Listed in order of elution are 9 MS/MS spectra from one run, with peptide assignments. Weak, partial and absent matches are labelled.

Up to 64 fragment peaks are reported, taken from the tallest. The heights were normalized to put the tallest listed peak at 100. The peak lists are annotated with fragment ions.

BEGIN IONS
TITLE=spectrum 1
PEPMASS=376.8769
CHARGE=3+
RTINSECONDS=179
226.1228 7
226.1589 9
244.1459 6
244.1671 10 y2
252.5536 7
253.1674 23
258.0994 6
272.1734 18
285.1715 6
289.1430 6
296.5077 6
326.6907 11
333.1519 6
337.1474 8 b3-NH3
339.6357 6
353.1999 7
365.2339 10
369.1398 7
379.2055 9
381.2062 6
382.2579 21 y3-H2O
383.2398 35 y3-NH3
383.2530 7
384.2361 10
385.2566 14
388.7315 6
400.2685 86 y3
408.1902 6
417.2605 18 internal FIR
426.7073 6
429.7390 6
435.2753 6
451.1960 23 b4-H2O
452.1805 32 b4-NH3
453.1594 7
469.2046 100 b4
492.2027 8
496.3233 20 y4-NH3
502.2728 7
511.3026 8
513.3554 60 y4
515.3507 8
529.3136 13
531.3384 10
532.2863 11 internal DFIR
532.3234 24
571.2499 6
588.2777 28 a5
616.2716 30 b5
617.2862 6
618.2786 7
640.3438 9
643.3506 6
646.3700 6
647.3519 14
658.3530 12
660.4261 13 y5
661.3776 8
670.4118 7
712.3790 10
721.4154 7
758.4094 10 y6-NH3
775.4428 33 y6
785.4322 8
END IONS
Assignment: (-18.01)-ENKDFIRPK (75%); else none of these (25%)

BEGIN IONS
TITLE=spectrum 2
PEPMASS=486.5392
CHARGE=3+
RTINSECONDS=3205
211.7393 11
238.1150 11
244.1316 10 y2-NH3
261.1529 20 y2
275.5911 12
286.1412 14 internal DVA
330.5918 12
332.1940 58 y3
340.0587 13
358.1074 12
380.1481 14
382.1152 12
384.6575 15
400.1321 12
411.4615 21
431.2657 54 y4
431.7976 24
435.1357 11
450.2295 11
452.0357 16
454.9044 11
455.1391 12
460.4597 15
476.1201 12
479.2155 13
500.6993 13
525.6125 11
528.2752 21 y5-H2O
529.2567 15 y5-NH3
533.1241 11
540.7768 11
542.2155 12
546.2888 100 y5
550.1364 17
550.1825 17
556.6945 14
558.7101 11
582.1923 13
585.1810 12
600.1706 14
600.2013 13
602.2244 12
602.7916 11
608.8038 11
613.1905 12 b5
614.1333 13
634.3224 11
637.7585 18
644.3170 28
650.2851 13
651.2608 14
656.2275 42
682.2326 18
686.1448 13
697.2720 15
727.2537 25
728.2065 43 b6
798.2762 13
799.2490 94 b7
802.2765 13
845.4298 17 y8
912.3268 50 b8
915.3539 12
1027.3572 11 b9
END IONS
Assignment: LAPDYDALDVANK and an iron(III) ion in place of three protons (+52.911 Da), position not fixed by the fragments (90%)
From protein: Large ribosomal subunit protein uL23 (RPL23A, P62750)

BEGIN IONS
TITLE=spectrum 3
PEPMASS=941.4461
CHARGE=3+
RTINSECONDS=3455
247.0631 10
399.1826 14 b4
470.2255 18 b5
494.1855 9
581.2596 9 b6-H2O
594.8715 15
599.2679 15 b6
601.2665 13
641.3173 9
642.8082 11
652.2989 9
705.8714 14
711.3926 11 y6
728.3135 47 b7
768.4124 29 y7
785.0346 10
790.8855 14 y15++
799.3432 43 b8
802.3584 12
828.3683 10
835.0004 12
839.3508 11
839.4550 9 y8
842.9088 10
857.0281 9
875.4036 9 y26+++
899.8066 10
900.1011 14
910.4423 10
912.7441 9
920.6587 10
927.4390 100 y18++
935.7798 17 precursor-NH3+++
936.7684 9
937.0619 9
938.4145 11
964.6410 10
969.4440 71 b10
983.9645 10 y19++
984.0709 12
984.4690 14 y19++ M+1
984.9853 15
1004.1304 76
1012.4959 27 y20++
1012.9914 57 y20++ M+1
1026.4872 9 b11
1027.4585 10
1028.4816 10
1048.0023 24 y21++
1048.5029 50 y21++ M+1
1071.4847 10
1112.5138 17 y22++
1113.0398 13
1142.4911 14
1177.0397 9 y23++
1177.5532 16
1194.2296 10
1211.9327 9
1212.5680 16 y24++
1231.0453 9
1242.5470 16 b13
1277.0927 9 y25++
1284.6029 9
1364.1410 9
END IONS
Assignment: PTAEAEEAGIGDTPSLEDEAAGHVTQAR (90%)
Matched intensity: 58%; From protein: Isoform Tau-B of Microtubule-associated protein tau (MAPT, P10636-4)

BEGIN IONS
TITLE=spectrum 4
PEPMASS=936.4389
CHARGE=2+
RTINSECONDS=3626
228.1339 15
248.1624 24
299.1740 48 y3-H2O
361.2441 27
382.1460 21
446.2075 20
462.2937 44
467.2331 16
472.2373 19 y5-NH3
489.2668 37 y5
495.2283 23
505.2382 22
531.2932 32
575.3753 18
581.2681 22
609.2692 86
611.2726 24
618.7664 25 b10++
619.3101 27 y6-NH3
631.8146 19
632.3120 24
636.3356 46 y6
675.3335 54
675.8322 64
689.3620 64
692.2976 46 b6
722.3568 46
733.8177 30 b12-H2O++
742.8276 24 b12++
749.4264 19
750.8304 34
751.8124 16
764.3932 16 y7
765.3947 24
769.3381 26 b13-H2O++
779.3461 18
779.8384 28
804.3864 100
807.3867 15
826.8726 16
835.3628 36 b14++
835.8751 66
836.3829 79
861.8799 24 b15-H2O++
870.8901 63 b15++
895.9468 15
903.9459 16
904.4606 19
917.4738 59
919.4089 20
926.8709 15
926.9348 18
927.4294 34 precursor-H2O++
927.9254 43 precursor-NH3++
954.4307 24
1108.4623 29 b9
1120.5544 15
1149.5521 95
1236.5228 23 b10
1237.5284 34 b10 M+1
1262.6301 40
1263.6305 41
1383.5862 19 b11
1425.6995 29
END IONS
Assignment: EGM(+15.99)TKEEC(+71.04)LQFTANAL (80%); else none of these (20%)

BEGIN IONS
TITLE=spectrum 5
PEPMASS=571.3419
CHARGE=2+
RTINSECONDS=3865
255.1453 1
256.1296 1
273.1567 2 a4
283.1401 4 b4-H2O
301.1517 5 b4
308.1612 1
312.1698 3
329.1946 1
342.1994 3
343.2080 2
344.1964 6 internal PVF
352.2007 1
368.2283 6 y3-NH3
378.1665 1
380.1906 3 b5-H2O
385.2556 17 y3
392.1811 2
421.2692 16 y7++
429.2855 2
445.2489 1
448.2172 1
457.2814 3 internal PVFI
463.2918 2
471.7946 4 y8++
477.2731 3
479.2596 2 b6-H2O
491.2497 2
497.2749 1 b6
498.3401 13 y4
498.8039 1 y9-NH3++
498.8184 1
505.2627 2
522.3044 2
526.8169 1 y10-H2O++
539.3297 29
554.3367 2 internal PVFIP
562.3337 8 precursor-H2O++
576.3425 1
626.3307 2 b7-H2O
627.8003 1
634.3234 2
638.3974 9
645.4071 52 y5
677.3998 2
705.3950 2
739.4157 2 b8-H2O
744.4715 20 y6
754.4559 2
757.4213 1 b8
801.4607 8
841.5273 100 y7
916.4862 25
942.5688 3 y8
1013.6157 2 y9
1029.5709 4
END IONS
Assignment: AGATPVFIPLR (99%)
Matched intensity: 70%; From protein: Kynurenine--oxoglutarate transaminase 3 (KYAT3, Q6YP21)

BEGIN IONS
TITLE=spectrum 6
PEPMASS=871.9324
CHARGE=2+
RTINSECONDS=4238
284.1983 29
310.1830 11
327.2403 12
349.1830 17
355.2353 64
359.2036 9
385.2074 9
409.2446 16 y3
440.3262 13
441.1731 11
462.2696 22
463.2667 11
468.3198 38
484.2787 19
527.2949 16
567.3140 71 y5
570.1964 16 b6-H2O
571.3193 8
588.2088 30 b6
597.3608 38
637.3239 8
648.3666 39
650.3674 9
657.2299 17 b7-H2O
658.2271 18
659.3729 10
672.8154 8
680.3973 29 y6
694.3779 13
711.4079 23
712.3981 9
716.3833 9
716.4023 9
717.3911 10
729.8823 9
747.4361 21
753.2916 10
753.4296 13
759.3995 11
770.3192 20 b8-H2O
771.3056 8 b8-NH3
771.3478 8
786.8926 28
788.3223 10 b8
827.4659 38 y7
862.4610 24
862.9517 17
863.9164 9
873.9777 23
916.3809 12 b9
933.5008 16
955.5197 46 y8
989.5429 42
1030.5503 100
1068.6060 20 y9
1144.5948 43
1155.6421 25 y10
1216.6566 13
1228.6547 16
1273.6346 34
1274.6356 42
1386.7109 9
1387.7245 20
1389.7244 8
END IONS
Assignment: (+27.99)-EAGGNMSIQFLGTVYK (30%); else none of these (70%)

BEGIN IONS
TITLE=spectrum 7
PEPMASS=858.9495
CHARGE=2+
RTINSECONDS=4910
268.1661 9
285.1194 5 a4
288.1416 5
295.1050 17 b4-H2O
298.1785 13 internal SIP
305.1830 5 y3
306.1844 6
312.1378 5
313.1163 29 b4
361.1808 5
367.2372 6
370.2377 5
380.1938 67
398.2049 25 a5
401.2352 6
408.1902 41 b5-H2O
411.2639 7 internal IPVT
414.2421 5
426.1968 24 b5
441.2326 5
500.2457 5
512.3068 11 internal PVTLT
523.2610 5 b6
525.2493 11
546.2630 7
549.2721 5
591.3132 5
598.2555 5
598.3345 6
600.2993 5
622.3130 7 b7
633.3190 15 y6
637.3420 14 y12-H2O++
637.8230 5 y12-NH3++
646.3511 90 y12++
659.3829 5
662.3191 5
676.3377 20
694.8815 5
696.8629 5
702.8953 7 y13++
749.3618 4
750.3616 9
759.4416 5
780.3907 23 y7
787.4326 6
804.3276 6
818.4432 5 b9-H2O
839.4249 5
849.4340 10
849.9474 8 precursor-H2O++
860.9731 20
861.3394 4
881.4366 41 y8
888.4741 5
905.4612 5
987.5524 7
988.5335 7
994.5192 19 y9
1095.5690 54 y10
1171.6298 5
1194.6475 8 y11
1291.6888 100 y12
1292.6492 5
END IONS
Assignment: (-18.01)-EGGSIPVTLTFQEATGK (70%); else none of these (30%)

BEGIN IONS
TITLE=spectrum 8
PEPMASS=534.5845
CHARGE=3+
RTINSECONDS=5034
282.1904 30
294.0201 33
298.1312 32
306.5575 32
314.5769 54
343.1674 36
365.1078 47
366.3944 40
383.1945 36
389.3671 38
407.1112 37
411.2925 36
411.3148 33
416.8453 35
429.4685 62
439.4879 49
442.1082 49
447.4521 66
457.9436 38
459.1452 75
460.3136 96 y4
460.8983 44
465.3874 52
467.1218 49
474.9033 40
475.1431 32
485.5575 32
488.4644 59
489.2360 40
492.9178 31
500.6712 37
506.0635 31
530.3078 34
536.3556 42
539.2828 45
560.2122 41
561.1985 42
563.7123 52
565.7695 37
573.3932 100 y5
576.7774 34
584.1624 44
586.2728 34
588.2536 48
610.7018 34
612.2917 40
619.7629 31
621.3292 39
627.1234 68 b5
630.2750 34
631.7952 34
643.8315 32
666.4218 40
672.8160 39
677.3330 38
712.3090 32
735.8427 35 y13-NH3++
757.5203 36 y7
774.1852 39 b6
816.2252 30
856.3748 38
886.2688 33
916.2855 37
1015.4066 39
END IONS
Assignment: NDSEQFAALLLVTK with an iron(III) ion in place of three protons (+52.911 Da); the site is not settled (40%); else none of these (60%)

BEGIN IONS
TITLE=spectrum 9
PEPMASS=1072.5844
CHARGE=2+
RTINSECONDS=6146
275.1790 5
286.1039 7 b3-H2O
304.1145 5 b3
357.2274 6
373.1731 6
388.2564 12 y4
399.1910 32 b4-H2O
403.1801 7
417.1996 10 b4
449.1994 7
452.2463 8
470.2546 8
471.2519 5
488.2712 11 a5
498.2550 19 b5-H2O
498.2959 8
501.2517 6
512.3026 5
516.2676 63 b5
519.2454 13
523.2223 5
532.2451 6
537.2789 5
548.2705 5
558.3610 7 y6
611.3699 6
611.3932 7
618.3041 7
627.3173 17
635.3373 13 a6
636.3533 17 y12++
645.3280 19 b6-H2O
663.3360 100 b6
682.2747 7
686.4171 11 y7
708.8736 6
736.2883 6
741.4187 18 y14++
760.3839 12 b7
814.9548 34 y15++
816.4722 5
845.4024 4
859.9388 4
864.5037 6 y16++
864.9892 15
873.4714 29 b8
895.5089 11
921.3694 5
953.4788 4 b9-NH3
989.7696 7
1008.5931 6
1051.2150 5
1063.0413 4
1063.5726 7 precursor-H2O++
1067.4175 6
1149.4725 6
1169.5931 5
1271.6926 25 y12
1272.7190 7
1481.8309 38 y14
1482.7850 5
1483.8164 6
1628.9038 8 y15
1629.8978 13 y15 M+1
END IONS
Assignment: N(+0.98)STIVFPLPIDM(+15.99)LQGIIGAK (85%); else none of these (15%)
Matched intensity: 67%; From protein: Stomatin (STOM, P27105)

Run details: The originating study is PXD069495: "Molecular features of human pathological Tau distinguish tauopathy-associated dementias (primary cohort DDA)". The sample comes from Homo sapiens. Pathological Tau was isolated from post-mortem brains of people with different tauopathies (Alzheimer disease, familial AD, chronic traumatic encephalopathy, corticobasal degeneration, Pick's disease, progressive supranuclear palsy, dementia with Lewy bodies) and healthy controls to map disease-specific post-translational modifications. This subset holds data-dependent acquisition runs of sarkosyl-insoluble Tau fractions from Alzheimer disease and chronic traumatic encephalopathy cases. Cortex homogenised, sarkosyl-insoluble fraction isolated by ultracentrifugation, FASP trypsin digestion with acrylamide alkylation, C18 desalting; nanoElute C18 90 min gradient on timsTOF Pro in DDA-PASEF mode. Sample conditions: material: cerebral cortex; clinical group: chronic traumatic encephalopathy; extract: sarkosyl-insoluble fraction. The enzyme used for digestion was trypsin. Mass spectrometer: timsTOF Pro.